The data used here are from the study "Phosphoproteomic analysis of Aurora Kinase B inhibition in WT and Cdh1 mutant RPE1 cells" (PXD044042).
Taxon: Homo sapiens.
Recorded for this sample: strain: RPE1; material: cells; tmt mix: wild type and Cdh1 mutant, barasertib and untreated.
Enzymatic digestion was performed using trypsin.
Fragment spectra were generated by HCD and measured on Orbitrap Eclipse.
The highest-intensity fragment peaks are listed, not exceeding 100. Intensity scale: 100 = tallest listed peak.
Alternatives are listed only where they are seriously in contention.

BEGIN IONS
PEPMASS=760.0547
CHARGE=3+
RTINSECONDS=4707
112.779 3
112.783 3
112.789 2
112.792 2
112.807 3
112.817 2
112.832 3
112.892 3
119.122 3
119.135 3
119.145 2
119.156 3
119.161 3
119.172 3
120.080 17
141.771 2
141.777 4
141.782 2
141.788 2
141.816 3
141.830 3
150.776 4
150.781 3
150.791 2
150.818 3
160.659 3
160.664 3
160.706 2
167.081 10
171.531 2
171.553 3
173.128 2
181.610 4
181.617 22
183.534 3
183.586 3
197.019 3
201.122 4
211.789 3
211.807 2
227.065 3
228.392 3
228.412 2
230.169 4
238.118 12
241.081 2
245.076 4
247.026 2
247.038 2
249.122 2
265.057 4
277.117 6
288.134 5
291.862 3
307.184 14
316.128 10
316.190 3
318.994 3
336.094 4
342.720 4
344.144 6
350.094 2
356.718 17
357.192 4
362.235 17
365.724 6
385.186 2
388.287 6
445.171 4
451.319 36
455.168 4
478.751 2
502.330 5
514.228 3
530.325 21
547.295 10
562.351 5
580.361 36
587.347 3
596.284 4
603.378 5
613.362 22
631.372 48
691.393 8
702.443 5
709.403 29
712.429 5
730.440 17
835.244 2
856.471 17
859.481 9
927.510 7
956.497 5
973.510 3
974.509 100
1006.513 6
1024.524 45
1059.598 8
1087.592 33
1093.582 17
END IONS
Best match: [+304.2071]-GPATVEDLPS[+79.9663]AFEEK[+304.2071] (99%)
Formula: C86[13C]14H159N18[15N]4O35P; Calculated monoisotopic mass: 2277.1427 Da; Precursor error: -0.2 ppm; Intensity explained: 63%; Source protein: PDZ domain-containing protein GIPC1 (GIPC1, O14908); Protein's organism: Homo sapiens; Residues the ladder does not order: P2-A3, P9-S10
Marked peaks: 451.32 [y1], 580.36 [y2], 709.40 [y3], 856.47 [y4], 927.51 [y5], 596.28 [y7++], 362.24 [b1], 530.33 [b3], 631.37 [b4], 730.44 [b5], 859.48 [b6], 974.51 [b7], 1087.59 [b8], 562.35 [y2-H2O], 691.39 [y3-H2O], 1093.58 [y7-H3PO4], 547.30 [y7-H3PO4++], 613.36 [b4-H2O], 712.43 [b5-H2O], 956.50 [b7-H2O], 502.33 [a3], 603.38 [a4], 702.44 [a5], 1059.60 [a8], 173.13 [internal TV-CO], 201.12 [internal TV], 227.07 [internal ED-H2O], 245.08 [internal ED], 249.12 [internal FE-CO], 265.06 [internal PS[+79.9663]], 277.12 [internal FE], 336.09 [internal PS[+79.9663]A], 344.14 [internal VED], 120.08 [imm. F]